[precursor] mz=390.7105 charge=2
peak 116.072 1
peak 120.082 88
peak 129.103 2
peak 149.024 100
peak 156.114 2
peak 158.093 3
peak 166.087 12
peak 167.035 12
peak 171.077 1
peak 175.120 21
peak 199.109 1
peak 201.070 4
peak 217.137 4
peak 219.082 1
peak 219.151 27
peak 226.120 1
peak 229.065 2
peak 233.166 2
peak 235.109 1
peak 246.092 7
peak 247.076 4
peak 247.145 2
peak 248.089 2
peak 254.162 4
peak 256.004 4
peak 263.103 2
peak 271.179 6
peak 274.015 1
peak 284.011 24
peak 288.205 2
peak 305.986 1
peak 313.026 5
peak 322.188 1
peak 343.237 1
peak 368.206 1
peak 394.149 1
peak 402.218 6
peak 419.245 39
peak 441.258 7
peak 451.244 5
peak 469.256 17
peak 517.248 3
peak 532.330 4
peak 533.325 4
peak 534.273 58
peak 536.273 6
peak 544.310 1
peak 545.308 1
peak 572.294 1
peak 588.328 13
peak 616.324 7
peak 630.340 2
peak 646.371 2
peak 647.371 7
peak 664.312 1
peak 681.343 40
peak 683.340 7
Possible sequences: {"VFDMIR": 0.99}
Molecular formula: C35H57N9O9S; Monoisotopic mass: 779.4000 Da; Mass error: +8.3 ppm; Share of listed intensity explained: 52%
Fragment annotation:
120.082	imm. F
158.093	y1-NH3+
175.120	y1+
219.082	internal DM-CO
219.151	a2+
235.109	internal FD-CO
247.076	internal DM
247.145	b2+
263.103	internal FD
271.179	y2-NH3+
288.205	y2+
402.218	y3-NH3+
419.245	y3+
517.248	y4-NH3+
534.273	y4+
664.312	y5-NH3+
681.343	y5+

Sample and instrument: In terms of species, the sample is from Homo sapiens. Digestion protease: trypsin. Fragmentation was carried out by HCD.